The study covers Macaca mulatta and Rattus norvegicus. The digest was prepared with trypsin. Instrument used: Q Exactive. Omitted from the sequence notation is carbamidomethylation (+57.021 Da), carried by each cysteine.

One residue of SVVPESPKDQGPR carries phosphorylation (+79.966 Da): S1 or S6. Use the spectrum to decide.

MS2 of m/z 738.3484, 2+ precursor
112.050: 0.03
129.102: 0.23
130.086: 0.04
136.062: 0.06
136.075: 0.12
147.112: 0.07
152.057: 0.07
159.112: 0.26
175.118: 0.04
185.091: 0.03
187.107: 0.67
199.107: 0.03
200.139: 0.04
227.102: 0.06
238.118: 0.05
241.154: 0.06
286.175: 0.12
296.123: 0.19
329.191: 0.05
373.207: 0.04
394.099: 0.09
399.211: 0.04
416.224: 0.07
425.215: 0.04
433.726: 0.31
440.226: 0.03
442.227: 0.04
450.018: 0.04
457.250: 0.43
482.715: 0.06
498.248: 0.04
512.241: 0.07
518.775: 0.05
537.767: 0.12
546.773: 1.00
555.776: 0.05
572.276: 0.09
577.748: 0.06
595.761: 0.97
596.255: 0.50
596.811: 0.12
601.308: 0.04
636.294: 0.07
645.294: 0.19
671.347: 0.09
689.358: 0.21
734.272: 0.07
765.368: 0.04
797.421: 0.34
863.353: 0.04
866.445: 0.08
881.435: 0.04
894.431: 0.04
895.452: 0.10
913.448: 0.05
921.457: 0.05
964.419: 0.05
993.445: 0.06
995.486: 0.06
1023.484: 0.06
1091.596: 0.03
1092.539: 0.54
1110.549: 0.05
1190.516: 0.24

The residue carrying it is S6: SVVPES[+79.9663]PKDQGPR. b2 at 187.107, y10++ at 595.761 and y10 at 1190.516 can be explained by S6 but not by S1.

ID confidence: very high, 99%
Peaks accounted for: [(546.773, "y10-H3PO4++"), (595.761, "y10++"), (187.107, "b2"), (1092.539, "y10-H3PO4"), (457.250, "y4"), (797.421, "y7"), (433.726, "y8-H3PO4++"), (159.112, "a2"), (1190.516, "y10"), (689.358, "precursor-H3PO4++"), (645.294, "y11++"), (286.175, "b3"), (394.099, "int(PES[+79.9663])"), (572.276, "y5"), (866.445, "y8-H3PO4"), (636.294, "y11-H2O++"), (734.272, "int(PES[+79.9663]PKD)"), (227.102, "int(PE)"), (482.715, "y8++"), (995.486, "y9-H3PO4"), (329.191, "y3"), (921.457, "b9-H3PO4"), (964.419, "y8"), (175.118, "y1"), (399.211, "y7++"), (498.248, "y9-H3PO4++"), (440.226, "y4-NH3"), (199.107, "int(PE-CO)")]